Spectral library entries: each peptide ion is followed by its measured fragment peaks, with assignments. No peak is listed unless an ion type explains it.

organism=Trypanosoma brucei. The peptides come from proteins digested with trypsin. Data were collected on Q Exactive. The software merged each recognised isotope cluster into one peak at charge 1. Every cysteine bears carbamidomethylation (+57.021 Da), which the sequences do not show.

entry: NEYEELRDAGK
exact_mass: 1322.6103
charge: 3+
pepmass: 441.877
[917.469:100] [y8]
[899.460:65] [y8-H2O]
[136.076:63] [immonium Y]
[129.103:52] [y1-H2O]
[788.427:50] [y7]
[1080.536:50] [y9]
[659.386:36] [y6]
[275.172:32] [y3]
[147.113:29] [y1]
[102.056:28] [immonium E]
[216.098:22] [a2]
[265.118:20] [internal-EY-CO]
[130.087:18] [y1-NH3]
[204.134:15] [y2]
[226.082:12] [b2-H2O]
[770.415:10] [y7-H2O]
[244.093:10] [b2]
[101.072:10] [internal-AG-CO]
[1191.562:8] [y10-H2O]
[293.113:8] [internal-EY]
[390.200:7] [y4]
[1063.512:7] [y9-NH3]
[934.419:7] [b7]
[129.066:6] [internal-AG]
[546.298:6] [y5]
//
Certainty: 99%